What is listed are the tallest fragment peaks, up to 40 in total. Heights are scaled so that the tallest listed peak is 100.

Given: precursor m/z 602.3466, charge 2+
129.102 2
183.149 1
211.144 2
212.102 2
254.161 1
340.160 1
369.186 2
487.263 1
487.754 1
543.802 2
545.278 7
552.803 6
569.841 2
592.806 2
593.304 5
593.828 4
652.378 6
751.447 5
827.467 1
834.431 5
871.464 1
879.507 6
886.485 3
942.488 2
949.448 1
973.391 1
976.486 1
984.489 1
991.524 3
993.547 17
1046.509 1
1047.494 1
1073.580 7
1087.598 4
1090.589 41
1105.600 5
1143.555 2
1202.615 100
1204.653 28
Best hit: LPNQVYRKSV
Assignment confidence: 99%
Calculated monoisotopic mass: 1202.6772 Da
Precursor mass error: +1.2 ppm
Matched intensity: 32%
Bonds covered: 6 of 9
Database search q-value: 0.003
Species: Homo sapiens
Fragment matches: {"652.378": "y5", "751.447": "y6 +V", "879.507": "y7 +Q", "993.547": "y8 +N", "1090.589": "y9 +P", "211.144": "b2 +LP", "543.802": "b9++", "1073.580": "y9-NH3", "183.149": "a2", "593.828": "p-NH3++", "340.160": "internal PNQ"}

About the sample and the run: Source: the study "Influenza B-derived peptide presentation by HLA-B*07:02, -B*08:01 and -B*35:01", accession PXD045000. Material from Homo sapiens was analysed. Conditions of this sample: strain: C1R.B*07:02; material: B-lymphoblastoid cells; genotype: transfected with HLA-B*07:02; treatment: uninfected; extract: HLA class I peptides immunopurified with W6/32 antibody; fraction: pool 9. Measurement was carried out with no protease digestion. Mass spectrometer: Q Exactive.